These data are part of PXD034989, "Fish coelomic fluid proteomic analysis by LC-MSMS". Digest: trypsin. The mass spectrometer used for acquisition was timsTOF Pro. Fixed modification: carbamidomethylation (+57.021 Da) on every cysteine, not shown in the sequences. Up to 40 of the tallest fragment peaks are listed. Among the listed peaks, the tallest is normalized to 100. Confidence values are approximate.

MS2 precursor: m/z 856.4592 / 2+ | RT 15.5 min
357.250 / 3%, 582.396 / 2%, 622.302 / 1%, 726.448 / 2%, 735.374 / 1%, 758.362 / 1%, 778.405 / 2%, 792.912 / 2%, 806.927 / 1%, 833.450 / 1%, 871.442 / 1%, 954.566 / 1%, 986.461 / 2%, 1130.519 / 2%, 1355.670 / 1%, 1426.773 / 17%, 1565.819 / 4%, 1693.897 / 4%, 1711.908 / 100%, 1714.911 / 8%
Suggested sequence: VGEPHTHLDGSPKPLK
Confidence: secure, 99%
Other candidates: none close
Modifications: none; Theoretical neutral mass: 1710.9053 Da; Error: -0.9 ppm; Bond coverage: 9 of 15; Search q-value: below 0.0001
Labelled peaks:
357.250 / 3% y3, 582.396 / 2% y5, 622.302 / 1% n/a, 726.448 / 2% y7, 735.374 / 1% n/a, 758.362 / 1% b7, 778.405 / 2% y14++, 792.912 / 2% n/a, 806.927 / 1% y15++, 833.450 / 1% n/a, 871.442 / 1% b8, 954.566 / 1% y9, 986.461 / 2% b9, 1130.519 / 2% b11, 1355.670 / 1% b13, 1426.773 / 17% y13, 1565.819 / 4% b15, 1693.897 / 4% n/a, 1711.908 / 100% p, 1714.911 / 8% n/a